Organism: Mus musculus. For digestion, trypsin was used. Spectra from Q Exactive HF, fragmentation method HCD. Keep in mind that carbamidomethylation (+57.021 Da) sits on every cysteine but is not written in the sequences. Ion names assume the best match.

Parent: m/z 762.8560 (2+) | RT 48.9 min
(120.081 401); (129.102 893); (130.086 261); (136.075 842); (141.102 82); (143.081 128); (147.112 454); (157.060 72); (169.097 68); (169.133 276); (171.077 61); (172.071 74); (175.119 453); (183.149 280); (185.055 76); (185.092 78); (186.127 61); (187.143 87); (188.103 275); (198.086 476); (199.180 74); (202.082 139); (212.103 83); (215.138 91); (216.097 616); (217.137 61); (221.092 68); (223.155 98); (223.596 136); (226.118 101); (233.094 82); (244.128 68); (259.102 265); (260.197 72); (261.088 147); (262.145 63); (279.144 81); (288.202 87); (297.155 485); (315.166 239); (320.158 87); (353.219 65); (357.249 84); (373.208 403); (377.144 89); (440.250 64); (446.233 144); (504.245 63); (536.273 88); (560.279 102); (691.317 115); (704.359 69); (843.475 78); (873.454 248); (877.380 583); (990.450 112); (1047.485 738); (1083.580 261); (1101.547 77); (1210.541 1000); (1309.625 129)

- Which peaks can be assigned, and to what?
  175.119 y1+, 446.233 y4+, 560.279 y5+, 691.317 y6+, 877.380 y8+, 990.450 y9+, 1047.485 y10+, 1210.541 y11+, 1309.625 y12+, 216.097 b2+, 315.166 b3+, 198.086 b2-H2O+, 297.155 b3-H2O+, 188.103 a2+, 185.092 int(PS), 212.103 int(NP), 221.092 int(YG), 320.158 int(VYG), 136.075 immonium Y

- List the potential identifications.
  NTVYGIDAMNPSSR
Probability correct: 99%
Could also be: none

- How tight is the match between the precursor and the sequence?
  The m/z calculates to 762.8592, so the error is -4.2 ppm.

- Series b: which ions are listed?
  b2 and b3.